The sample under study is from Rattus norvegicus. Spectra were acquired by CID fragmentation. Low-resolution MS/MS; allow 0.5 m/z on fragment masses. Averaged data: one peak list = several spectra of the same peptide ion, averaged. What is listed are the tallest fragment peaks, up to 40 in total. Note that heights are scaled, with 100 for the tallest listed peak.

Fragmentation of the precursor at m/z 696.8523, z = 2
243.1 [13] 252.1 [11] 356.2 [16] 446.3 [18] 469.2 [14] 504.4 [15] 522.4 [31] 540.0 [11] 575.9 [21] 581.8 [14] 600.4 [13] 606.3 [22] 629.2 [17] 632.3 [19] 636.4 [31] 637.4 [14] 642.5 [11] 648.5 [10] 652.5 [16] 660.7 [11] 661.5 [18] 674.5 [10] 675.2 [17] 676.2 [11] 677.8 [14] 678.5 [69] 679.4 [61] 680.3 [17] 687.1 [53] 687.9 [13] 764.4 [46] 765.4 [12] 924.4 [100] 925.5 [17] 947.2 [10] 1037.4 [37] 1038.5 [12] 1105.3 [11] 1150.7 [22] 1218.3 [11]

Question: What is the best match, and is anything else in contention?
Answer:
#1 IEILC[Carbamidomethyl]ASC[Carbamidomethyl]SALR - 99%

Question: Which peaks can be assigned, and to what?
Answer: 243.1 is b_2; 356.2 is b_3; 446.3 is y_4; 469.2 is b_4; 575.9 is y_10^2+; 606.3 is y_5; 629.2 is b_5; 764.4 is y_7; 765.4 is y_7 13C; 924.4 is y_8; 925.5 is y_8 13C; 1037.4 is y_9; 1038.5 is y_9 13C; 1150.7 is y_10

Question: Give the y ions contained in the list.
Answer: y4, y5, y7, y8, y9 and y10.